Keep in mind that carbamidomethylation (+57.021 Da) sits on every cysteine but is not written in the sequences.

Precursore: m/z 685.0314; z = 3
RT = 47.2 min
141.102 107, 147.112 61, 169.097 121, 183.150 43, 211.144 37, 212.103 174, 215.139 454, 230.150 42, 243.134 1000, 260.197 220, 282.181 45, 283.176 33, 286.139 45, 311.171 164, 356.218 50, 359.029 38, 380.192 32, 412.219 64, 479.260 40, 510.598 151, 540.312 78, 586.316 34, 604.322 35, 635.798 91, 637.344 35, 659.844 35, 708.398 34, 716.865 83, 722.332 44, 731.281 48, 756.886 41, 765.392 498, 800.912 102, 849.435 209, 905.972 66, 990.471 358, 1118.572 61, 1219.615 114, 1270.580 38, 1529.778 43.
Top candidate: IELPAPNVTKPCFGGPDLK (almost certain)
Modifications: only the fixed ones; Molecular formula: C93H149N23O27S; Precursor error: +0.5 ppm; Organism: Caulobacter vibrioides; Order taken from the database: I1-E2, P11-F13, G14-D17
Peak labels:
141.102 107 PA-CO internal, 147.112 61 y1, 169.097 121 PA internal, 183.150 43 LP-CO internal, 211.144 37 LP internal, 212.103 174 PN internal, 215.139 454 a2, 230.150 42 TK internal, 243.134 1000 b2, 260.197 220 y2, 282.181 45 LPA internal, 283.176 33 ?, 286.139 45 ?, 311.171 164 PNV internal, 356.218 50 b3, 359.029 38 ?, 380.192 32 PAPN internal, 412.219 64 PNVT internal, 479.260 40 PAPNV internal, 510.598 151 ?, 540.312 78 PNVTK internal, 586.316 34 y6, 604.322 35 y17+++, 635.798 91 ?, 637.344 35 ?, 659.844 35 y12++, 708.398 34 ?, 716.865 83 y13++, 722.332 44 ?, 731.281 48 ?, 756.886 41 y14-NH3++, 765.392 498 y14++, 800.912 102 y15++, 849.435 209 y16++, 905.972 66 y17++, 990.471 358 y9, 1118.572 61 y10, 1219.615 114 y11, 1270.580 38 ?, 1529.778 43 y14.

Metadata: This one is from Caulobacter vibrioides. Sample conditions: strain: NA1000 derivative; material: cells; extract: anti-FLAG co-immunoprecipitation after formaldehyde crosslinking. Proteolysis: trypsin. Measured on Q Exactive Plus (HCD).